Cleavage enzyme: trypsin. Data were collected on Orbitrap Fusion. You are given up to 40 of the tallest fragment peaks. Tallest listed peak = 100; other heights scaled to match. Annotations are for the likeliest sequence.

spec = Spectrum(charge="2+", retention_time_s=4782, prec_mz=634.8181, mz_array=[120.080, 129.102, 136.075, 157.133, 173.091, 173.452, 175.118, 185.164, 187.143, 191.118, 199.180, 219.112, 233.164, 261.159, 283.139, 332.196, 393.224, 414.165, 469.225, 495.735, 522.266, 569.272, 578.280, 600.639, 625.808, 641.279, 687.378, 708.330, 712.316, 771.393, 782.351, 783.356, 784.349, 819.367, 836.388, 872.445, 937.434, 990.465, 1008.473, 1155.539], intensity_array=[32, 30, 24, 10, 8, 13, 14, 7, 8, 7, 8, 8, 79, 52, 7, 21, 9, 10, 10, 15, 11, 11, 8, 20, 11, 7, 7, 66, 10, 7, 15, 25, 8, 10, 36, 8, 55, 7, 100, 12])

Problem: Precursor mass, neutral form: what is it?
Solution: The expression (m/z − 1.00728) × 2 evaluates to 1267.622 Da.

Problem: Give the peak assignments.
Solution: y1 = 175.118; y3 = 393.224; y4 = 522.266; y6 = 708.330; y7 = 836.388; y8 = 937.434; y8++ = 469.225; y9 = 1008.473; y10 = 1155.539; y10++ = 578.280; b2 = 261.159; b3 = 332.196; y7-NH3 = 819.367; y9-H2O = 990.465; y9-H2O++ = 495.735; y10-H2O++ = 569.272; a2 = 233.164; prec-H2O++ = 625.808; int AT = 173.091; int FA-CO = 191.118; int FA = 219.112; imm. F = 120.080

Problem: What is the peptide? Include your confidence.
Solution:
  IFATQGEEAFR | confident, 99%

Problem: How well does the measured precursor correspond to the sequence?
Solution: That is an error of +1.5 ppm, since the calculated m/z is 634.8171.

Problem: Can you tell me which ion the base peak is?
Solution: The ion y9 gives the peak at m/z 1008.473; it corresponds to the last 9 residues (ATQGEEAFR), charge 1+.

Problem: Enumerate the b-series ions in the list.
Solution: b2 and b3.